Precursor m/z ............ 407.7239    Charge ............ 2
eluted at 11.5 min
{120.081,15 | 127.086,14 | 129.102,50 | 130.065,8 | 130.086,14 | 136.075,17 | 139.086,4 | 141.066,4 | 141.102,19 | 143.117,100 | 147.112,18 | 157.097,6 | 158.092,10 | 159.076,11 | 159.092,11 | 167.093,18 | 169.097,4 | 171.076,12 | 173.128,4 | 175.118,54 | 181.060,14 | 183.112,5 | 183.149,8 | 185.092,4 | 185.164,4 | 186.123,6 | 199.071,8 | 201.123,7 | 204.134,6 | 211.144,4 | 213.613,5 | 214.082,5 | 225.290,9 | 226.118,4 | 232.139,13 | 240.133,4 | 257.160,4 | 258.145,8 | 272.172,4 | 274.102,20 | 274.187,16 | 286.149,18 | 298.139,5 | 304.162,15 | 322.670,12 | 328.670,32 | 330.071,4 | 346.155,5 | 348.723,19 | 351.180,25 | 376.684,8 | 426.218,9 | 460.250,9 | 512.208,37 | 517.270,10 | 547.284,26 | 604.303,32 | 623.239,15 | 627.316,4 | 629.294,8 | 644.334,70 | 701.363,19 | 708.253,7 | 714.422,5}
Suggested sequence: (cam)-LPSGEVR
Probability: 35%
Runners-up: LPSGE(cam)VR (25%); IGPSGEVR (25%)
Assignments for the first candidate:
175.118	y1
274.187	y2
460.250	y4
547.284	y5
644.334	y6
322.670	y6^2
158.092	y1-NH3
257.160	y2-NH3
143.117	a1
274.102	internal SGE

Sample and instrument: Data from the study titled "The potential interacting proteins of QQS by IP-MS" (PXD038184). Sample source (organism): Arabidopsis thaliana. The study looks for proteins that interact with QQS during Arabidopsis pollen development. Anther proteins from wild type and from plants overexpressing tagged QQS (35S:QQS-Flag or 35S:QQS-GFP) at flower stages 12-15 were immunoprecipitated with anti-Flag or GFP-Trap beads and analysed by mass spectrometry. Sample details: material: anthers; time: flower stage 12-15; extract: immunoprecipitate. Digestion enzyme: trypsin. The instrument in this experiment was LTQ; ions were fragmented by HCD.